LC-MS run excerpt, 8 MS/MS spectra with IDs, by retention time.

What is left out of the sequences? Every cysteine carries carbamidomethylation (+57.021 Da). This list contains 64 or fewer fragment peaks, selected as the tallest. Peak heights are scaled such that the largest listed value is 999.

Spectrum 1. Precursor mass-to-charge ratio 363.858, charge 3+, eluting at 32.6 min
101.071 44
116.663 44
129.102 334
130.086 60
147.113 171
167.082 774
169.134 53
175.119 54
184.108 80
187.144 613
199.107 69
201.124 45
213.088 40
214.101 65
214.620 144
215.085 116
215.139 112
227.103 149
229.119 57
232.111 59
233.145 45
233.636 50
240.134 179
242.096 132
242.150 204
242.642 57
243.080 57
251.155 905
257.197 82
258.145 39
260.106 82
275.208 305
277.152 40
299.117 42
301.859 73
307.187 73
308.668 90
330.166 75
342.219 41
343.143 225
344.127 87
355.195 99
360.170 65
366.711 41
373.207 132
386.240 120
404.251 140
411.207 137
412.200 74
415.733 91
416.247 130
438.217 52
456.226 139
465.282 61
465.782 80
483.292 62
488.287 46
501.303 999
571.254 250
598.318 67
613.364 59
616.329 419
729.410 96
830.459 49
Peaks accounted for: 147.113: y1 +K; 275.208: y2 +K; 404.251: y3 +E; 501.303: y4 +P; 251.155: y4++; 616.329: y5 +D; 308.668: y5++; 729.410: y6 +I; 830.459: y7 +T; 415.733: y7++; 260.106: b2 +QM; 129.102: y1-H2O; 130.086: y1-NH3; 257.197: y2-H2O; 386.240: y3-H2O; 483.292: y4-H2O; 242.150: y4-H2O++; 242.642: y4-NH3++; 598.318: y5-H2O; 242.096: b2-H2O; 243.080: b2-NH3; 343.143: b3-H2O; 344.127: b3-NH3; 456.226: b4-H2O; 571.254: b5-H2O; 101.071: a1; 232.111: a2; 187.144: int. TI-CO; 199.107: int. PE-CO; 201.124: int. ID-CO; 213.088: int. DP; 215.139: int. TI; 227.103: int. PE; 229.119: int. ID; 240.134: int. EK-H2O; 258.145: int. EK; 330.166: int. TID; 355.195: int. PEK
Candidate: QMTIDPEKK
Posterior probability: 99%
Bond coverage: 7 of 8
Observed mass: 1088.552 Da
Order not fixed by the main ion series: Q1-M2

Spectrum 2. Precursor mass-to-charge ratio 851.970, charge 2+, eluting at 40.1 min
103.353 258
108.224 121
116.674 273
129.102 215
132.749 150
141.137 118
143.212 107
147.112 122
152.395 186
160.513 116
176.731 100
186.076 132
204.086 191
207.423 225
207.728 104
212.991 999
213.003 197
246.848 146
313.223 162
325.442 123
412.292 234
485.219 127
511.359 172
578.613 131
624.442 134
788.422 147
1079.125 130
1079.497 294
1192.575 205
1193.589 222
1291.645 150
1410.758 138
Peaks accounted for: 147.112: y1 +K; 1079.497: y10; 1192.575: y11 +I; 1291.645: y12 +V; 313.223: b3 +KAL; 412.292: b4 +V; 511.359: b5 +V; 624.442: b6 +I; 129.102: y1-H2O; 1193.589: y11 isotope
Candidate: KALVVITDNNSGTDKK
Posterior probability: 90%
Bond coverage: 5 of 15
Observed mass: 1701.925 Da
Order not fixed by the main ion series: K1-L3, T7-K15

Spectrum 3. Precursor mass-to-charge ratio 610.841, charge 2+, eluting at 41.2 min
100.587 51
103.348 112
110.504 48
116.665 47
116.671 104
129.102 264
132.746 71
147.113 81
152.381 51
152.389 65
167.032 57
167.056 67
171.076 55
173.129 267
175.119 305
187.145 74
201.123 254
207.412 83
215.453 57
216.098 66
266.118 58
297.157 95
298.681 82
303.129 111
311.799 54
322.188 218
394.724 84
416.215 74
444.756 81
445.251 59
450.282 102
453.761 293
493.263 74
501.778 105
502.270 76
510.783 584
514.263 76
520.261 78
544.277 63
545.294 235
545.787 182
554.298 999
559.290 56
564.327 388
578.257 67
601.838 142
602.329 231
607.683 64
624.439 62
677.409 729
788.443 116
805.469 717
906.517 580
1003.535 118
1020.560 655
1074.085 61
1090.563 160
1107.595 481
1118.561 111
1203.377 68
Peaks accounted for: 175.119: y1 +R; 322.188: y2 +F; 450.282: y3 +K; 564.327: y4 +N; 677.409: y5 +L; 805.469: y6 +Q; 906.517: y7 +T; 453.761: y7++; 1020.560: y8 +N; 510.783: y8++; 1107.595: y9 +S; 554.298: y9++; 201.123: b2 +IS; 416.215: b4 +NT; 544.277: b5 +Q; 788.443: y6-NH3; 394.724: y6-NH3++; 444.756: y7-H2O++; 445.251: y7-NH3++; 1003.535: y8-NH3; 501.778: y8-H2O++; 502.270: y8-NH3++; 1090.563: y9-NH3; 545.294: y9-H2O++; 545.787: y9-NH3++; 297.157: b3-H2O; 173.129: a2; 601.838: prec-H2O++; 602.329: prec-NH3++; 216.098: int. NT; 303.129: int. SNT
Candidate: ISNTQLNKFR
Posterior probability: 99%
Bond coverage: 9 of 9
Observed mass: 1219.667 Da
Order not fixed by the main ion series: none

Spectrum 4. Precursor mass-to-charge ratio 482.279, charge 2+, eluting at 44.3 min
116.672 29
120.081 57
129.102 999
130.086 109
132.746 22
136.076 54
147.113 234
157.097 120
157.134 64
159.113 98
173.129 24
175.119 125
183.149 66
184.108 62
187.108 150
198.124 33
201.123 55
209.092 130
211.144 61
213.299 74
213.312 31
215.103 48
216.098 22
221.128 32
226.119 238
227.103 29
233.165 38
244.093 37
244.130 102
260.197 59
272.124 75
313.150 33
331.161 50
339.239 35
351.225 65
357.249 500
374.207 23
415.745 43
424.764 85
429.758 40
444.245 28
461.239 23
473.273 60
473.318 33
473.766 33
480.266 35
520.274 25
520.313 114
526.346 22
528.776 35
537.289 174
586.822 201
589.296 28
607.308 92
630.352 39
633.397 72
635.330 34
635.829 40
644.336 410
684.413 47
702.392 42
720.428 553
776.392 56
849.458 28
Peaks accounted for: 147.113: y1 +K; 260.197: y2 +L; 357.249: y3 +P; 520.313: y4 +Y; 633.397: y5 +L; 720.428: y6 +S; 424.764: y7++ +K; 244.130: b2 +DK; 331.161: b3 +S; 444.245: b4 +L; 607.308: b5 +Y; 129.102: y1-H2O; 130.086: y1-NH3; 339.239: y3-H2O; 226.119: b2-H2O; 227.103: b2-NH3; 313.150: b3-H2O; 589.296: b5-H2O; 473.273: prec-H2O++; 473.766: prec-NH3++; 374.207: int. LYP; 461.239: int. SLYP; 136.076: immonium Y
Candidate: DKSLYPLK
Posterior probability: 99%
Bond coverage: 7 of 7
Observed mass: 962.543 Da
Order not fixed by the main ion series: none

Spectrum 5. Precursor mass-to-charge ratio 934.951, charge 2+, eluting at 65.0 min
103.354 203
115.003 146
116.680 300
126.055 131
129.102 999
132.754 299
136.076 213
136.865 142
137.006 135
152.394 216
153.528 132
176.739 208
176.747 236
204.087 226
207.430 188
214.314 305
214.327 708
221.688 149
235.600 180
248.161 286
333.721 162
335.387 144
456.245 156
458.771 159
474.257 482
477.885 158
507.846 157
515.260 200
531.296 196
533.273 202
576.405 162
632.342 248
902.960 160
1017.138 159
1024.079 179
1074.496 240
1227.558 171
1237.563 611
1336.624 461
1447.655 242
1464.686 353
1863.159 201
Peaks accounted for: 248.161: y2 +TK; 474.257: y4 +PE; 1074.496: y9; 1237.563: y10 +Y; 1336.624: y11 +V; 1464.686: y12 +Q; 533.273: b4; 632.342: b5 +V; 129.102: y1-H2O; 456.245: y4-H2O; 1447.655: y12-NH3; 515.260: b4-H2O; 136.076: immonium Y
Candidate: EFKQVYEDLENPETK
Posterior probability: 90%
Bond coverage: 6 of 14
Observed mass: 1867.887 Da
Order not fixed by the main ion series: E1-K3, E7-N11, P12-E13, T14-K15

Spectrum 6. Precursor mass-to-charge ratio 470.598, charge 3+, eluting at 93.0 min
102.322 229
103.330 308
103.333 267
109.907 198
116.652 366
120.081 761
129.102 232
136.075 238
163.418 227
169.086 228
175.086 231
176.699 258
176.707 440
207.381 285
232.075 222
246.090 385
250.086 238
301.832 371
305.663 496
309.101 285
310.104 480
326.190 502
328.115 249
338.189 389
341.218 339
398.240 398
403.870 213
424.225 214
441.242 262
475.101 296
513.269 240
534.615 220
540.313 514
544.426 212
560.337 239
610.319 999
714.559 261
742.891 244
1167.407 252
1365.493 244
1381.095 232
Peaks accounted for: 341.218: y3 +PPK; 398.240: y4 +G; 513.269: y5 +D; 610.319: y6 +P; 305.663: y6++; 441.242: b4; 540.313: b5 +V; 129.102: y1-H2O; 120.081: immonium F
Candidate: VNLNVFLPDGPPK
Posterior probability: 99%
Bond coverage: 6 of 12
Observed mass: 1408.772 Da
Order not fixed by the main ion series: V1-N4, F6-L7, P11-K13

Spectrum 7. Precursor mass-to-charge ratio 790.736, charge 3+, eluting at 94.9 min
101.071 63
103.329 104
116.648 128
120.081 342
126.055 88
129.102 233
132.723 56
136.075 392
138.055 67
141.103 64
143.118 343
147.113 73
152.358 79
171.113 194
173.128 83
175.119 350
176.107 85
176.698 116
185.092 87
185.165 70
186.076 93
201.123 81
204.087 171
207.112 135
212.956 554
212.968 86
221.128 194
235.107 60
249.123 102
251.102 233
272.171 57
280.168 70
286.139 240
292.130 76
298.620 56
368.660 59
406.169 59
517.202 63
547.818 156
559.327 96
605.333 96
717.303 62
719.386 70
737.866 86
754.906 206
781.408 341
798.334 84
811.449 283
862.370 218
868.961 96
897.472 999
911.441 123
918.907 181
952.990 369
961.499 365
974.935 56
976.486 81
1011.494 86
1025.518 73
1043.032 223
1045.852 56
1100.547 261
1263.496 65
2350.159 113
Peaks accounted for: 175.119: y1 +R; 547.818: y9++; 605.333: y10++ +D; 719.386: y12++ +ID; 754.906: y13++ +A; 811.449: y14++ +I; 868.961: y15++ +D; 897.472: y16++ +G; 961.499: y17++ +Q; 1043.032: y18++ +Y; 1100.547: y19++ +D; 171.113: b2 +GI; 286.139: b3 +D; 952.990: y17-NH3++; 143.118: a2; 173.128: int. TV-CO; 201.123: int. TV; 221.128: int. TF-CO; 249.123: int. TF; 292.130: int. YQ; 101.071: immonium Q; 120.081: immonium F; 136.075: immonium Y
Candidate: GIDYQGDIAIDDITFTTTVRR
Posterior probability: 99%
Bond coverage: 11 of 20
Observed mass: 2369.186 Da
Order not fixed by the main ion series: G1-I2, I10-D11, I13-R20

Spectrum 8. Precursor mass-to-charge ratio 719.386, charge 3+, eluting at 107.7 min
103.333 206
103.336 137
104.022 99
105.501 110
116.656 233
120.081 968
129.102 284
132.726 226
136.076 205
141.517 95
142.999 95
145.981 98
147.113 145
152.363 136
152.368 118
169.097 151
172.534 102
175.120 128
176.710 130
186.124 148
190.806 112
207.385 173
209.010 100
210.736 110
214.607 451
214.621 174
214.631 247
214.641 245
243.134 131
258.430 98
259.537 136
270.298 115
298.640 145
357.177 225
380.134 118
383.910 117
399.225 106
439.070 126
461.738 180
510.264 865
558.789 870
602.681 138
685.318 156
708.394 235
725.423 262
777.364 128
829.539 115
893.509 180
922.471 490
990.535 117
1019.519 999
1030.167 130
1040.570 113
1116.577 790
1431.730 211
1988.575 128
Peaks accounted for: 147.113: y1 +K; 922.471: y7; 461.738: y7++; 1019.519: y8 +P; 510.264: y8++; 1116.577: y9 +P; 558.789: y9++; 1431.730: y12 +PAF; 399.225: b4; 725.423: b7 +LNV; 893.509: b9 +PA; 1040.570: b10 +F; 708.394: b7-NH3; 129.102: a2; 169.097: int. PA; 243.134: int. IE; 357.177: int. ELN; 685.318: int. PPPTYE; 120.081: immonium F; 136.076: immonium Y
Candidate: GVIELNVPAFPPPTYEWVK
Posterior probability: 90%
Bond coverage: 7 of 18
Observed mass: 2155.136 Da
Order not fixed by the main ion series: G1-E4, L5-V7, P8-A9, P13-V18

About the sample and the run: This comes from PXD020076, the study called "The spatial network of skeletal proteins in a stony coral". Source organism: Stylophora pistillata. The sample: material: skeleton (cleaned skeletal powder); treatment: BS3 cross-linking; extract: EDTA-soluble skeletal organic matrix. The protein sample was treated with trypsin for digestion. Spectra from Q Exactive HF.